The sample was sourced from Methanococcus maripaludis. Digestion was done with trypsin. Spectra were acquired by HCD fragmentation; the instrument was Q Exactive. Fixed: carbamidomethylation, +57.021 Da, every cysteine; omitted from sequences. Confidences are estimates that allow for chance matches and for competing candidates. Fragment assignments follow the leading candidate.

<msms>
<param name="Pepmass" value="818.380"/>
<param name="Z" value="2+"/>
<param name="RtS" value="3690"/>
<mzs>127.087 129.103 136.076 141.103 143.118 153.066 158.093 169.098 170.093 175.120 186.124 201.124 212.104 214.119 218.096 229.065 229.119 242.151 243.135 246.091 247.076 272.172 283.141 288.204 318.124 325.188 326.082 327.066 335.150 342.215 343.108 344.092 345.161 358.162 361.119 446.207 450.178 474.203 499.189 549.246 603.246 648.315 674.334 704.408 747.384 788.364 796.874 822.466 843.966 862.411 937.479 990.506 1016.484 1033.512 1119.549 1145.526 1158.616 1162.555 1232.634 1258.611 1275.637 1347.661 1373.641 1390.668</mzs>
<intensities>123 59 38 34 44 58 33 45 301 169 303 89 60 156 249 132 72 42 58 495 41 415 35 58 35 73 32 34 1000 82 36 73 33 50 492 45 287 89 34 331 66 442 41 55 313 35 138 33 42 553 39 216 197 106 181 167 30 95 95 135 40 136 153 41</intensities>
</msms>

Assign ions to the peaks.
158.093 (y1-NH3+), 175.120 (y1+), 201.124 (internal-DL-CO), 218.096 (a2+), 229.065 (b2-NH3+), 229.119 (internal-DL), 243.135 (internal-LE), 246.091 (b2+), 247.076 (internal-MD), 318.124 (y2-NH3+), 335.150 (y2+), 343.108 (b3-H2O+), 344.092 (b3-NH3+), 358.162 (internal-DLE), 361.119 (b3+), 446.207 (a4+), 450.178 (y3+), 474.203 (b4+), 549.246 (y4+), 603.246 (b5+), 648.315 (y5+), 747.384 (y6+), 862.411 (y7+), 1016.484 (y8-NH3+), 1033.512 (y8+), 1145.526 (y9-NH3+), 1162.555 (y9+), 1258.611 (y10-NH3+), 1275.637 (y10+), 1373.641 (y11-NH3+), 1390.668 (y11+)

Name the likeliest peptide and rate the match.
NMDLEK[Carbamyl]DVVVDCR [highly likely]

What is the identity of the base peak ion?
At m/z 335.150 the ion is y2+, which denotes the last 2 residues (CR), charge 1+.